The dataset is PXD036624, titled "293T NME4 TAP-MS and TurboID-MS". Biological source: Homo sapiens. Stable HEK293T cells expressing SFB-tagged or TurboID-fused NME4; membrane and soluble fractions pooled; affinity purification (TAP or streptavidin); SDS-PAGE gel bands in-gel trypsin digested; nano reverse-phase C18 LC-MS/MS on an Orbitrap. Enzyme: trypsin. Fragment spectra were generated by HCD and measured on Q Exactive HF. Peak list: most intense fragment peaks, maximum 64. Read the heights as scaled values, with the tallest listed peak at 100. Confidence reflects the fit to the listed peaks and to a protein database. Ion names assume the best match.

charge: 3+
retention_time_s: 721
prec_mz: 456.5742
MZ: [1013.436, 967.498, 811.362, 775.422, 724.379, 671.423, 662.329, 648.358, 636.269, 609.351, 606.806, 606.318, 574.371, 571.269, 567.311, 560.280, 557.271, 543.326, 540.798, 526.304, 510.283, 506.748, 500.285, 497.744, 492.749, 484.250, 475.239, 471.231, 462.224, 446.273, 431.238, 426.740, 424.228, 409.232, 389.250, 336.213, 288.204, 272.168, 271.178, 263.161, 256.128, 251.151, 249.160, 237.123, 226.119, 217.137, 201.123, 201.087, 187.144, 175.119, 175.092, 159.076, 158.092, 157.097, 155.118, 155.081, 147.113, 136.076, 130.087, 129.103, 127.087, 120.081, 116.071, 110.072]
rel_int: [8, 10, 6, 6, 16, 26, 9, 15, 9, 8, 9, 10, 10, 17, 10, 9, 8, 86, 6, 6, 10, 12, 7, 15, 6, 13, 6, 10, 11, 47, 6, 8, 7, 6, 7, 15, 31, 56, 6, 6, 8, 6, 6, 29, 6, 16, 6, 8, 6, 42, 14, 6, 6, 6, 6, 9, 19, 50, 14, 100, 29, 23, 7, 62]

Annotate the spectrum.
  175.12 y1
  272.17 y2
  409.23 y3
  510.28 y4
  609.35 y5
  724.38 y6
  426.74 y7++
  967.50 y8
  484.25 y8++
  540.80 y9++
  606.32 y10++
  157.10 b2
  158.09 y1-NH3
  475.24 y8-H2O++
  129.10 a2
  110.07 Imm-H

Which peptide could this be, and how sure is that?
GVMIN[Deamidated]KDVTHPR [98%]

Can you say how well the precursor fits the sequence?
A theoretical m/z of 456.5748 puts the error at -1.4 ppm.

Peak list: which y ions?
y1, y2, y3, y4, y5, y6, y7, y8, y9 and y10.

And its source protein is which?
T-complex protein 1 subunit gamma (CCT3, P49368), residues 217 to 228.